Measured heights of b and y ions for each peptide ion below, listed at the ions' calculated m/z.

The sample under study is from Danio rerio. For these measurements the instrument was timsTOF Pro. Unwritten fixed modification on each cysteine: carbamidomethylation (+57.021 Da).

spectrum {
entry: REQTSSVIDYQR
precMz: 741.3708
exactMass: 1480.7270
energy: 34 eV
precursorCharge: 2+
m/z;rel_int;Ion
286.15;0.46;b2
303.18;0.38;y2
466.24;1.00;y3
515.26;0.41;b4
581.27;0.47;y4
602.29;0.27;b5
689.32;0.31;b6
694.35;0.11;y5
788.39;0.30;b7
793.42;0.23;y6
901.47;0.22;b8
1016.50;0.41;b9
1196.59;0.16;y10
}

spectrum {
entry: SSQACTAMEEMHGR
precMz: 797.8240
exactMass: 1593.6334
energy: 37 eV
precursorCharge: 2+
m/z;rel_int;Ion
232.14;0.91;y2
303.13;0.49;b3
369.20;0.73;y3
374.17;1.00;b4
500.24;0.50;y4
534.20;0.28;b5
629.28;0.18;y5
635.25;0.47;b6
706.28;0.62;b7
758.33;0.53;y6
889.37;0.47;y7
960.40;0.49;y8
1061.45;0.15;y9
1221.48;0.37;y10
1226.45;0.13;b11
1292.52;0.51;y11
}

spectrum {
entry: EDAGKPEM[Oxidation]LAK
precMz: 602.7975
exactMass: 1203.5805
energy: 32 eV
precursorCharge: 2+
m/z;rel_int;Ion
316.11;0.28;b3
478.27;0.13;y4
501.23;0.05;b5
598.28;0.21;b6
607.31;0.11;y5
704.36;1.00;y6
832.46;0.20;y7
889.48;0.16;y8
987.45;0.14;b9
}

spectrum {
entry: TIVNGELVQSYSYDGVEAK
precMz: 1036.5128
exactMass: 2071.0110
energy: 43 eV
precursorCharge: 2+
m/z;rel_int;Ion
215.14;0.57;b2
218.15;0.53;y2
314.21;0.57;b3
347.19;0.52;y3
428.25;0.27;b4
446.26;0.36;y4
485.27;0.85;b5
503.28;0.53;y5
614.31;0.43;b6
618.31;0.41;y6
727.40;0.40;b7
781.37;0.62;y7
826.47;0.49;b8
868.40;0.42;y8
954.53;0.62;b9
1031.47;0.38;y9
1118.50;0.72;y10
1246.56;1.00;y11
1291.65;0.10;b12
1345.63;0.21;y12
}

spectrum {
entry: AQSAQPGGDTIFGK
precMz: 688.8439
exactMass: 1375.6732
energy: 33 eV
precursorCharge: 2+
m/z;rel_int;Ion
200.10;0.50;b2
287.14;0.50;b3
351.20;0.55;y3
358.17;0.70;b4
464.29;0.24;y4
486.23;0.45;b5
565.33;0.32;y5
583.28;0.41;b6
640.30;0.61;b7
680.36;0.42;y6
697.33;0.10;b8
737.38;0.51;y7
794.40;0.09;y8
891.46;1.00;y9
1019.52;0.34;y10
1026.49;0.17;b11
1090.55;0.20;y11
1173.55;0.11;b12
1177.58;0.43;y12
}